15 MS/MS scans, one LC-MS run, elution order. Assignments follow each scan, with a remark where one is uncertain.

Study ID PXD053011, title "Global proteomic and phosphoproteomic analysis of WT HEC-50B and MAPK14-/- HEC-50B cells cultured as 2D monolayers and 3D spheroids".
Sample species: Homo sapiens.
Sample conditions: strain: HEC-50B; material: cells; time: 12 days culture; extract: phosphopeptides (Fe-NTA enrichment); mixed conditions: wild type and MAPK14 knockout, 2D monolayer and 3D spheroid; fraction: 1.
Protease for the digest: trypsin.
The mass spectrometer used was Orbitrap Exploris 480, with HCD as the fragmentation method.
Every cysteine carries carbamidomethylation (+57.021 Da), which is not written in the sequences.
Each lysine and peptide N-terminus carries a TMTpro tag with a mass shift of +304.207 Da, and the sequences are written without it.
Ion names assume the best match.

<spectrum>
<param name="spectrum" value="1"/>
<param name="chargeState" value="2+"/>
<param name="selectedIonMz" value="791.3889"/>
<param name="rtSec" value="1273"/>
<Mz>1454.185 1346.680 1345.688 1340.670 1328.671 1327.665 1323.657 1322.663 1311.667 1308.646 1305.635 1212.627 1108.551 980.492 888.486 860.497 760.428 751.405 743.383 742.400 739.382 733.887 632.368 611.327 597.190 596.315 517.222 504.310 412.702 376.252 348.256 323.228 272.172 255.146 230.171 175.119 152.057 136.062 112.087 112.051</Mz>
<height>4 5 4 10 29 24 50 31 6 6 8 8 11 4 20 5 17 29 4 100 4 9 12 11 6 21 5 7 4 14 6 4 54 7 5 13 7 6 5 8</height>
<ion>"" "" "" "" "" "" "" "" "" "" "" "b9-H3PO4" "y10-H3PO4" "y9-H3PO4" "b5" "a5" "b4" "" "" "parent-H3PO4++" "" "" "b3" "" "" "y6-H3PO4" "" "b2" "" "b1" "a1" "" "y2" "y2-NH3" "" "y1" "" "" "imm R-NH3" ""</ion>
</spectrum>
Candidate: AQQQQPSAS(ph)PR
Conf.: strong, 95%
Competing matches: AQQQQPS(ph)ASPR (very weak, 5%)
The doubt is over which residue is modified.
Bond coverage: 7 of 10
Precursor neutral mass: 1580.763 Da

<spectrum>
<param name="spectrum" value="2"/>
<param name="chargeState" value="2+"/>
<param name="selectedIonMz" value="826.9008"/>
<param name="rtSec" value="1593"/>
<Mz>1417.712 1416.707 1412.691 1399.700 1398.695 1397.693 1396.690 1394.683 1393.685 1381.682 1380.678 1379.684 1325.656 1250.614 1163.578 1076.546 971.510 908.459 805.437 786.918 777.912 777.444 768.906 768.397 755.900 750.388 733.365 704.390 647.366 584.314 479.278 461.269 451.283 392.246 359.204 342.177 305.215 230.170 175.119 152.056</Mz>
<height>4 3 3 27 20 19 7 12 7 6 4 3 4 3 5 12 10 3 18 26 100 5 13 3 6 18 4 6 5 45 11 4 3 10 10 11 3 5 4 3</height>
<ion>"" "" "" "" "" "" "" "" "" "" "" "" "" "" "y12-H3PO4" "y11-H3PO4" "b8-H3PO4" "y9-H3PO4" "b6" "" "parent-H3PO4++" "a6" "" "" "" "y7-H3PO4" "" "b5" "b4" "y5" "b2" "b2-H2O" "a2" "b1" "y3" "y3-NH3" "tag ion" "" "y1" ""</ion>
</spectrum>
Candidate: SSPAGTPS(ph)PQPSR
Conf.: very strong, 98%
Competing matches: nothing close
Bond coverage: 8 of 12
Precursor neutral mass: 1651.787 Da

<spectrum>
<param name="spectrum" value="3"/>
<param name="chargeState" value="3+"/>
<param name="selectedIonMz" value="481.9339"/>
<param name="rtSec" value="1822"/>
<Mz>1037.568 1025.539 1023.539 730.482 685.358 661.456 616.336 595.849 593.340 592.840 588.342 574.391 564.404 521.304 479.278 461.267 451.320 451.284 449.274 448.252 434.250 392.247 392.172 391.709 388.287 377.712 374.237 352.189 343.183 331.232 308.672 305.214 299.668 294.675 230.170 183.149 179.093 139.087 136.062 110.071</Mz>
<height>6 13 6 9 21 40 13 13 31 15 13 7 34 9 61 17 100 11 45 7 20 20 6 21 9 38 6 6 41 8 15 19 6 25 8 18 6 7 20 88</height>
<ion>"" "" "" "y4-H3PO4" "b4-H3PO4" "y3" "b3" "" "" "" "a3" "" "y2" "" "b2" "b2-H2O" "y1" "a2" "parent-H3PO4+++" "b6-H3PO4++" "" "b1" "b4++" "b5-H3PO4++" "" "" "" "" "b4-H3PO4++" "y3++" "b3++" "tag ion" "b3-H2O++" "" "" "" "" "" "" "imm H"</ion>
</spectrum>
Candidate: SSHS(ph)PIK
Conf.: very strong, 99%
Competing matches: nothing close
Bond coverage: 6 of 6
Precursor neutral mass: 1442.780 Da

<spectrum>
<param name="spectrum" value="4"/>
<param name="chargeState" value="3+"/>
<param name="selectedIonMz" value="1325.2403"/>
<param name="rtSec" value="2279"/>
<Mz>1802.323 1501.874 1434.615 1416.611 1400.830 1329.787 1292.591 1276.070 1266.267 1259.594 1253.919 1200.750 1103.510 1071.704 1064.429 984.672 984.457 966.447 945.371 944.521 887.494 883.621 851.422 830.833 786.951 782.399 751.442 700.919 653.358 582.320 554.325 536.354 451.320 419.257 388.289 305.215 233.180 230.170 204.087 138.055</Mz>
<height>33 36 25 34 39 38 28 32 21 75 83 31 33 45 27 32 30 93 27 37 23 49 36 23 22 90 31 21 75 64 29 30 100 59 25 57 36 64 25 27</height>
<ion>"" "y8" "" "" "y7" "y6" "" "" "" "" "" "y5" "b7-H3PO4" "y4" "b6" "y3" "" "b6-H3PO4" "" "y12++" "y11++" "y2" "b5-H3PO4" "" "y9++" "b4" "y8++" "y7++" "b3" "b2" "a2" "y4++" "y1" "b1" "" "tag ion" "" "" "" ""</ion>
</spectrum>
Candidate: NYAES(ph)DHS(ph)EDEDNDNNSATAEESTKK picked at isotope +1
Conf.: very weak, 35%
Competing matches: NYAES(ph)DHSEDEDNDNNS(ph)ATAEESTKK picked at isotope +1 (very weak, 25%); NYAES(ph)DHS(ph)EDEDN(deam)DNNSATAEESTKK (very weak, 15%); NYAES(ph)DHS(ph)EDEDNDN(deam)NSATAEESTKK (very weak, 10%)
Precursor neutral mass: 3972.699 Da (M+1 peak)

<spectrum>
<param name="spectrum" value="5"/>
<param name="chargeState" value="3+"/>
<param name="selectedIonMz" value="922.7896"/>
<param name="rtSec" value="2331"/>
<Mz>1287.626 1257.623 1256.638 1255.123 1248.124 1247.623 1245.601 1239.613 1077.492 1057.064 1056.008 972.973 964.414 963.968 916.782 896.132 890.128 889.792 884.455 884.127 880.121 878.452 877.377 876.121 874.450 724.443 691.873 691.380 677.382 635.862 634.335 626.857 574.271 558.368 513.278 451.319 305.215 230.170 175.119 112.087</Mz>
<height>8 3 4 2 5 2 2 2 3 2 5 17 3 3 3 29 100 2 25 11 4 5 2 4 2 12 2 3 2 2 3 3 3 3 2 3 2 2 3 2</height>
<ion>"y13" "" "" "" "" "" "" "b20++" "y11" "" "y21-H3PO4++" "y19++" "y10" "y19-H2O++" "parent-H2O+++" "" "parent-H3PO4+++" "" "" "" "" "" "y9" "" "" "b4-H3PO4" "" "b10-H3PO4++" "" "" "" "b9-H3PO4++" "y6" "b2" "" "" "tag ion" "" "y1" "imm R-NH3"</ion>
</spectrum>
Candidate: PRPS(ph)PSSTREPLLSSSENGNGGR
Conf.: moderate, 80%
Competing matches: nothing close
Precursor neutral mass: 2765.347 Da

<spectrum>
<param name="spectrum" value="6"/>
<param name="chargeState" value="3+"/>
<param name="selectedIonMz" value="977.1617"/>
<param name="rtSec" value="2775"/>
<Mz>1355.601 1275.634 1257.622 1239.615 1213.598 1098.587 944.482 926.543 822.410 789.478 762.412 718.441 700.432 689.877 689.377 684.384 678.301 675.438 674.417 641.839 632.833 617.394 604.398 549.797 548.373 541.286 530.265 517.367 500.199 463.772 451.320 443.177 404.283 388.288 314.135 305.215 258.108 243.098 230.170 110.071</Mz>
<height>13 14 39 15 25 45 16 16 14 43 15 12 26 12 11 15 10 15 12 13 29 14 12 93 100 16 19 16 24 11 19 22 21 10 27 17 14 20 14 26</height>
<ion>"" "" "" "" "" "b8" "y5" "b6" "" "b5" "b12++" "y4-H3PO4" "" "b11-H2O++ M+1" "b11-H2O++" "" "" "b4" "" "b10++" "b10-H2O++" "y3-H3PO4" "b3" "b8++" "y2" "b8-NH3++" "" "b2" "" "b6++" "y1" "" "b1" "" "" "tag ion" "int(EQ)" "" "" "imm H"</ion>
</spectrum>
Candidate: VLSANHGDPSIQTSGSEQTS(ph)PK picked at isotope +1
Conf.: very strong, 98%
Competing matches: nothing close
Bond coverage: 12 of 21
Precursor neutral mass: 2928.463 Da (M+1 peak)

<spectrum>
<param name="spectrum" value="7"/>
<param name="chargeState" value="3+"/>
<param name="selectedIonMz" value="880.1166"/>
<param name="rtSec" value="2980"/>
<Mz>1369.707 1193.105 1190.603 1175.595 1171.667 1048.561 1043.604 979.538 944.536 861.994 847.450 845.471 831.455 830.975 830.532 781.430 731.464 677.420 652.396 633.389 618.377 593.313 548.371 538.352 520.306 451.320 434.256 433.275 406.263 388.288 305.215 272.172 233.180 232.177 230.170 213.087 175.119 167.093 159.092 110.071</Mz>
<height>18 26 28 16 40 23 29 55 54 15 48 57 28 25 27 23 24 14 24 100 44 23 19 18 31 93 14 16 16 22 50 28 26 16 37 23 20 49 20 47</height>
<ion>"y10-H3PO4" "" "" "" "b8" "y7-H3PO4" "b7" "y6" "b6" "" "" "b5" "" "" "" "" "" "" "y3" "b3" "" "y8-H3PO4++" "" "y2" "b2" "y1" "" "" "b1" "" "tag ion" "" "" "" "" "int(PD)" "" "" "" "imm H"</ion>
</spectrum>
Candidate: TNLPDVVQPSHS(ph)PTENSK
Conf.: very strong, 99%
Competing matches: nothing close
Bond coverage: 11 of 17
Precursor neutral mass: 2637.328 Da

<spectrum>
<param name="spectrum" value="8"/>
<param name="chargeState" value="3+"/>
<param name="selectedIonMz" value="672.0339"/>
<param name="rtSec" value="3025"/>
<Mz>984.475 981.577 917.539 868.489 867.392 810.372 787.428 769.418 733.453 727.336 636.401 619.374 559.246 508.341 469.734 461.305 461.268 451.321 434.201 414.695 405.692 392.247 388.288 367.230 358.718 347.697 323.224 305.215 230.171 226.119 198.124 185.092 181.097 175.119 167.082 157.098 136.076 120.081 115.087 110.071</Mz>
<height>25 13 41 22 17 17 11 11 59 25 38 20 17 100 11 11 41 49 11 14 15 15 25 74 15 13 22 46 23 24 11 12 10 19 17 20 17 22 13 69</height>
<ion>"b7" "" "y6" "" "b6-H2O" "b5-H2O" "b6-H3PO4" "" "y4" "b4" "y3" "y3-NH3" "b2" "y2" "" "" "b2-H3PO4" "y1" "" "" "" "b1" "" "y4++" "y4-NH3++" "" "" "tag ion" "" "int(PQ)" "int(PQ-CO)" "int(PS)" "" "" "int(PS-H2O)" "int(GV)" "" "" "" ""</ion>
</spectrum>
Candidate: SS(ph)PATGVLPSPQGK
Conf.: very strong, 99%
Competing matches: nothing close
Bond coverage: 9 of 13
Precursor neutral mass: 2013.080 Da

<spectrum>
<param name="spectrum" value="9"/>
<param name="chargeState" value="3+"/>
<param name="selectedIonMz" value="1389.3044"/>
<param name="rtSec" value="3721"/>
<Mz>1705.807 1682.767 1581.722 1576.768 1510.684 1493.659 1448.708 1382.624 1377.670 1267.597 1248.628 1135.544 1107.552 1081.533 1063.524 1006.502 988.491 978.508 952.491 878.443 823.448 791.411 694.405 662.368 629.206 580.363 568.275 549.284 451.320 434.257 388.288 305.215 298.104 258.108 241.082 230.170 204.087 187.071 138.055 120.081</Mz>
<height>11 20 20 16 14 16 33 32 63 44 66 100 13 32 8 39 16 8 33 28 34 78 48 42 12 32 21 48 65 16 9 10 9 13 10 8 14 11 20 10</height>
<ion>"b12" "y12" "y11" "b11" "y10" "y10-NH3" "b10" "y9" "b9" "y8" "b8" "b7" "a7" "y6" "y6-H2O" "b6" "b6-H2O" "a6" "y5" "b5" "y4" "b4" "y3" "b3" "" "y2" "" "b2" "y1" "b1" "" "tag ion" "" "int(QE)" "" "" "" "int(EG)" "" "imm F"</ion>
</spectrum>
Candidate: EDIESQEIEAQEGEDDTFLTAQDGEEEENEK picked at isotope +1
Conf.: very strong, 99%
Competing matches: nothing close
Bond coverage: 23 of 30
Precursor neutral mass: 4164.891 Da (M+1 peak)

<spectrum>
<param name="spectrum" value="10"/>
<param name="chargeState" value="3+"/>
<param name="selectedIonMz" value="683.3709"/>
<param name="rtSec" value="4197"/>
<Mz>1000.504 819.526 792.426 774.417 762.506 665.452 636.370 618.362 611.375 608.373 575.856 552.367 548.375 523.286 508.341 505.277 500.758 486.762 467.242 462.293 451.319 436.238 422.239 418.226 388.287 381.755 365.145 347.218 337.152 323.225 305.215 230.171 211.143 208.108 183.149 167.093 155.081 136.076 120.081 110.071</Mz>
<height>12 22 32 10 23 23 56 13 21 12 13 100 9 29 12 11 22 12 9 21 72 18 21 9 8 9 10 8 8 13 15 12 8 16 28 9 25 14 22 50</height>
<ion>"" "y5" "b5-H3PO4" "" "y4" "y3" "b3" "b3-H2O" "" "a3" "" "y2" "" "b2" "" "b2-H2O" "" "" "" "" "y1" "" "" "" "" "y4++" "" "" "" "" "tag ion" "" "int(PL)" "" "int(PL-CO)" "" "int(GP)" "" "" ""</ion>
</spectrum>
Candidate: MSLSS(ph)PELGPLTK
Conf.: strong, 90%
Competing matches: MSLS(ph)SPELGPLTK (very weak, 10%)
The doubt is over which residue is modified.
Bond coverage: 7 of 12
Precursor neutral mass: 2047.091 Da

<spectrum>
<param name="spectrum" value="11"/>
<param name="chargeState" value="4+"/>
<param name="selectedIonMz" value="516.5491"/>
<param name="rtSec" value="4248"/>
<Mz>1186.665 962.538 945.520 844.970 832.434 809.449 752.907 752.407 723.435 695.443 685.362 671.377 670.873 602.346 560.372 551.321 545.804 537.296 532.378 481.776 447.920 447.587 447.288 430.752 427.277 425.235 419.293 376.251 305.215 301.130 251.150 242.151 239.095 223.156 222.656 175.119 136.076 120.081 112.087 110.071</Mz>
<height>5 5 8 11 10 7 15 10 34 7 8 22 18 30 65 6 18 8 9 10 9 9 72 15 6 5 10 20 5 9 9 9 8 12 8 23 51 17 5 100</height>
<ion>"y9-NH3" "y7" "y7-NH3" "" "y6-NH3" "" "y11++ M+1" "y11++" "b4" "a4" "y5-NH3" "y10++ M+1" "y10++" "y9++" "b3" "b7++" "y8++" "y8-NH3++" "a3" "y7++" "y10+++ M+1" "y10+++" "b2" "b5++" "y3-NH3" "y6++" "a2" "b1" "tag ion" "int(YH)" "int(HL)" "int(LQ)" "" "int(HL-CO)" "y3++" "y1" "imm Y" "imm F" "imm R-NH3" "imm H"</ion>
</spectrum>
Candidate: AAIYHLQLFEELRR
Conf.: very strong, 99%
Competing matches: nothing close
Bond coverage: 10 of 13
Precursor neutral mass: 2062.167 Da

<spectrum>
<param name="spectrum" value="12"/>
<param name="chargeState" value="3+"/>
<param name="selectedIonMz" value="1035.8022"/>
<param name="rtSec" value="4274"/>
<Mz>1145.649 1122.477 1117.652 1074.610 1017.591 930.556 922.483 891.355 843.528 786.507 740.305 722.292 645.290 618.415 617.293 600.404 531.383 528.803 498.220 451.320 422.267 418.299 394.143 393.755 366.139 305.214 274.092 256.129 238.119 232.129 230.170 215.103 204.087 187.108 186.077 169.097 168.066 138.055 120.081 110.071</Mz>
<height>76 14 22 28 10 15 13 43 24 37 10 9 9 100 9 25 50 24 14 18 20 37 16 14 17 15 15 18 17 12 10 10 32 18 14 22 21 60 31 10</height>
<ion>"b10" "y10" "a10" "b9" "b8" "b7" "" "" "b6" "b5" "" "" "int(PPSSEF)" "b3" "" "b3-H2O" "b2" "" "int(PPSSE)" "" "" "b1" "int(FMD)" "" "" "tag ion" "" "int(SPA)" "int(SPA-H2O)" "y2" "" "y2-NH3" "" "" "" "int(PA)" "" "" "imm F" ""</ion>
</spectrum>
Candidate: LLSPAGSSGAPAS(ph)PACSSPPSSEFMDVN picked at isotope +1
Conf.: weak, 45%
Competing matches: LLSPAGSSGAPASPACSS(ph)PPSSEFMDVN picked at isotope +1 (very weak, 35%); LLSPAGSSGAPASPACS(ph)SPPSSEFMDVN picked at isotope +1 (very weak, 5%)
The doubt is over which residue is modified.
Precursor neutral mass: 3104.385 Da (M+1 peak)

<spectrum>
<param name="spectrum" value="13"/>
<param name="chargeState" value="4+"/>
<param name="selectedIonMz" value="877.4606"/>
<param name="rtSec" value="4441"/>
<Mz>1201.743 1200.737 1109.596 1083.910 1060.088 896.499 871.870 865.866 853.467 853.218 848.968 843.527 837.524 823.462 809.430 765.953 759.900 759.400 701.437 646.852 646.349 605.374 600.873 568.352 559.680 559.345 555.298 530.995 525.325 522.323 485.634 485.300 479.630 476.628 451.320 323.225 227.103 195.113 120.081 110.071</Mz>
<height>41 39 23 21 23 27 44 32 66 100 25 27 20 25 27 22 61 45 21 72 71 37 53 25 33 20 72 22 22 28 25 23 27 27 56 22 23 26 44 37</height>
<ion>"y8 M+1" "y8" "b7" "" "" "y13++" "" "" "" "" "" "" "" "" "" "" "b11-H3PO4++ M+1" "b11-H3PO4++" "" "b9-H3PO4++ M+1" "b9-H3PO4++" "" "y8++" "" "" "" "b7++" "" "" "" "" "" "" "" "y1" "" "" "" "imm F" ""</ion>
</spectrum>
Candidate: RVTFGEDLS(ph)PEVFDESLPANTPLRK picked at isotope +1
Conf.: strong, 90%
Competing matches: nothing close
Bond coverage: 4 of 24
Precursor neutral mass: 3505.813 Da (M+1 peak)

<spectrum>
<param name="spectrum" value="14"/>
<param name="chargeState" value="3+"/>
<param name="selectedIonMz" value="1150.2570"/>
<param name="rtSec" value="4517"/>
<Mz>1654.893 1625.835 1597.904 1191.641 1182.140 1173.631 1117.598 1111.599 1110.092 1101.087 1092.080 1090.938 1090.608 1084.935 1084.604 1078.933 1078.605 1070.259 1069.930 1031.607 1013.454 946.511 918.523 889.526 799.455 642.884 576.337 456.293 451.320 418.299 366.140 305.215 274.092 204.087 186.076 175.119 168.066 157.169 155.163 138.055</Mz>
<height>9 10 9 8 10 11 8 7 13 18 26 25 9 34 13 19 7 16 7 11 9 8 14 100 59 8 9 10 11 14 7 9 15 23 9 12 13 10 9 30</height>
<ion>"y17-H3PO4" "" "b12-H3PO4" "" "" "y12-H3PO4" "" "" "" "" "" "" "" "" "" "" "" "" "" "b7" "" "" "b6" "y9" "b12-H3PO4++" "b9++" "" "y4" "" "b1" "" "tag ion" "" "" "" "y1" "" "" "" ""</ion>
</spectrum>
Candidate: LSGINEIPRPFS(ph)PPVTSNTS(ph)PPPAAPLAR picked at isotope +1
Conf.: moderate, 65%
Competing matches: LSGINEIPRPFS(ph)PPVTS(ph)NTSPPPAAPLAR picked at isotope +1 (very weak, 15%); LSGINEIPRPFS(ph)PPVT(ph)SNTSPPPAAPLAR picked at isotope +1 (very weak, 5%)
The doubt is over which residue is modified.
Precursor neutral mass: 3447.749 Da (M+1 peak)

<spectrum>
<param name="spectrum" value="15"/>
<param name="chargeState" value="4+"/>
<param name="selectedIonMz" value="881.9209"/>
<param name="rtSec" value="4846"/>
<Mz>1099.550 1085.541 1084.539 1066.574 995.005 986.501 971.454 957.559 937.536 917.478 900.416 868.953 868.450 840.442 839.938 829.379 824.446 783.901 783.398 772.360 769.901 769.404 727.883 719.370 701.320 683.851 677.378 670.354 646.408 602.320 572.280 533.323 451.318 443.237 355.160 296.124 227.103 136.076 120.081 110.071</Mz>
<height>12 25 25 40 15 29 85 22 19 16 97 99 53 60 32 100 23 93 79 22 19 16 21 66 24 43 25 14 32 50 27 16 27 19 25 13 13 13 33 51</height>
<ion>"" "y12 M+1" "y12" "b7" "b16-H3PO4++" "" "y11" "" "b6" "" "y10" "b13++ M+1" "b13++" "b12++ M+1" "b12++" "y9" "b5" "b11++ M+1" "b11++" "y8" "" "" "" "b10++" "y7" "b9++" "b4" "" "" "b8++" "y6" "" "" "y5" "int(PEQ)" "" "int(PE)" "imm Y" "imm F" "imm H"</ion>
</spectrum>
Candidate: SLGDFIEHYAQLGPSS(ph)PEQLAAGAEEGGGPR
Conf.: strong, 85%
Competing matches: SLGDFIEHYAQLGPS(ph)SPEQLAAGAEEGGGPR (very weak, 15%)
The doubt is over which residue is modified.
Bond coverage: 18 of 30
Precursor neutral mass: 3523.654 Da